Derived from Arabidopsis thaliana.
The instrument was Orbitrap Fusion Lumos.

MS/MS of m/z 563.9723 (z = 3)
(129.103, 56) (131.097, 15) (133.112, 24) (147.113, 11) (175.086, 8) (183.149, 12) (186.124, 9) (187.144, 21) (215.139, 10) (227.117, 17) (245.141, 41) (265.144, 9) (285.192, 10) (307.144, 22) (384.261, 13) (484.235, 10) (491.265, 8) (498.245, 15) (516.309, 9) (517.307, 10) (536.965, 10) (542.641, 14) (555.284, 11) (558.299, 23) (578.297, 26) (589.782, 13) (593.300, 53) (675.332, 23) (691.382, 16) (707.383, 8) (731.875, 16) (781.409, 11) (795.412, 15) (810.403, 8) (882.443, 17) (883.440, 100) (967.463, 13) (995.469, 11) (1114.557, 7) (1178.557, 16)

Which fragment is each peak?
{"147.113": "y1 +K", "307.144": "y2 +C(+57.02)", "491.265": "y4 +AI", "578.297": "y5 +S", "691.382": "y6 +L", "1178.557": "y10", "589.782": "y10++", "731.875": "y13++ +GKV", "781.409": "y14++ +V", "285.192": "b3 +KVG", "129.103": "y1-H2O", "1114.557": "y10-CH4SO", "542.641": "precursor-CH4SO+++", "558.299": "precursor-NH3+++", "384.261": "internal-VGKV"}

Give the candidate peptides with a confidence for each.
KVGKVPENM(+15.99)LSAIC(+57.02)K (high, 99%)

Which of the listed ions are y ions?
y1, y2, y4, y5, y6, y10, y13 and y14.

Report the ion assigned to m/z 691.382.
The peak at m/z 691.382 belongs to y6, i.e. the last 6 residues (LSAICK), charge 1+.

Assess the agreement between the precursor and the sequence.
Referenced to the computed m/z of 563.9724, the error is -0.2 ppm.

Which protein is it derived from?
Mitogen-activated protein kinase kinase 1 (MKK1, Q94A06), residues 157 to 171.